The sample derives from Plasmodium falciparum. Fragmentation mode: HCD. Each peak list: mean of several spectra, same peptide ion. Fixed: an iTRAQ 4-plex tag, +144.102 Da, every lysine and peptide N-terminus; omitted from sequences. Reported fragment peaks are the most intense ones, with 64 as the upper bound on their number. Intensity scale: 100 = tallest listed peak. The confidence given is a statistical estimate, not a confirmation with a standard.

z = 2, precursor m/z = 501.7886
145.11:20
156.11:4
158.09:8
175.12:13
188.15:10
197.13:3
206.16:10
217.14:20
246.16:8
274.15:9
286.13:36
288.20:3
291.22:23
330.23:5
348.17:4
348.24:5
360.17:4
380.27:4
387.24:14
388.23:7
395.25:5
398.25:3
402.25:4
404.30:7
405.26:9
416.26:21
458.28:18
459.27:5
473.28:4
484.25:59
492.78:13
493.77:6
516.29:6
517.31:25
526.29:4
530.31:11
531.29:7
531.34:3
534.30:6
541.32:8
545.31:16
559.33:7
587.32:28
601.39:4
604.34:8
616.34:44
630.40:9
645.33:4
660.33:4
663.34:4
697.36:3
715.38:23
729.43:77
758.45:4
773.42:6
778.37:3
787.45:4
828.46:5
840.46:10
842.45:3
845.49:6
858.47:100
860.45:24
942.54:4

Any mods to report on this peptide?
None.

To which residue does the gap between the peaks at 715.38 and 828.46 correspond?
Gap 113.08: leucine or isoleucine (L/I), residue mass 113.08.

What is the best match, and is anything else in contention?
ELAEQIR (secure, 99%)

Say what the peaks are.
| m/z | ion |
|---|---|
| 729.43 | y6 |
| 616.34 | y5 |
| 587.32 | b4 |
| 715.38 | b5 |
| 416.26 | y3 |
| 145.11 | cleaved tag |
| 458.28 | b3 |
| 545.31 | y4 |
| 387.24 | b2 |
| 492.78 | precursor-18^2+ |
| 175.12 | y1 |
| 274.15 | b1 |
| 158.09 | y1-17 |
| 246.16 | a1 |
| 388.23 | b2 13C |
| 828.46 | b6 |
| 398.25 | y3-18 |
| 697.36 | b5-18 |
| 288.20 | y2 |

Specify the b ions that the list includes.
b1, b2, b3, b4, b5 and b6.